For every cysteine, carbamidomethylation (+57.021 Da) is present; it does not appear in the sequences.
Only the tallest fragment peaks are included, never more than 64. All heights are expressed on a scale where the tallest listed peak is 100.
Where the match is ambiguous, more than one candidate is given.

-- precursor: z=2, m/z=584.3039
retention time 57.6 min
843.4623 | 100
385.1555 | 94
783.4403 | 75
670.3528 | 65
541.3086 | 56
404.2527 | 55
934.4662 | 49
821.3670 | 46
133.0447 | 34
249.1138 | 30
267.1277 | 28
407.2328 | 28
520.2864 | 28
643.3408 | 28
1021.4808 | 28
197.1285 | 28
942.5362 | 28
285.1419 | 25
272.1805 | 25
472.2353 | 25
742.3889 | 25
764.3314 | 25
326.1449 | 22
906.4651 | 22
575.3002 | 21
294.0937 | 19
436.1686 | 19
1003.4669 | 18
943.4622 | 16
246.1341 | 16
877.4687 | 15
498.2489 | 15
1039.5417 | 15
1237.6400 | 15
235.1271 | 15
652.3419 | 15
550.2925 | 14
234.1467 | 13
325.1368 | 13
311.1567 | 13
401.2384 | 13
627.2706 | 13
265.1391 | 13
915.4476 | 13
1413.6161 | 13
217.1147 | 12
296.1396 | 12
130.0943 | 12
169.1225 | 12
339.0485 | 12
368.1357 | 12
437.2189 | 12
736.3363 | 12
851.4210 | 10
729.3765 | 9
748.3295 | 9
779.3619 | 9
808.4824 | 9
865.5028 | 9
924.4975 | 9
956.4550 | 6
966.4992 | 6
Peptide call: [-17.0265]-QLCLEHGISK
Match confidence: 0.99
Elemental formula: C50H82N14O16S
Precursor error: +15.3 ppm
Matched intensity: 46%
Cleavages seen: 8 of 9
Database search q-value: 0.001
Explained peaks:
y2: 234.1467
y4: 404.2527
y5: 541.3086
y6: 670.3528
y7: 783.4403
y8: 943.4622
y8^2+: 472.2353
b3: 385.1555
b5: 627.2706
b6: 764.3314
b7: 821.3670
b9: 1021.4808
y2-NH3: 217.1147
y6-H2O: 652.3419
y9-NH3: 1039.5417
b9-H2O: 1003.4669
a2: 197.1285
p-H2O^2+: 575.3002
int(LEHG): 437.2189
immonium C(cam): 133.0447

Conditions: Species sampled: Arabidopsis thaliana. The peptides come from proteins digested with trypsin. Data acquired on TripleTOF 5600.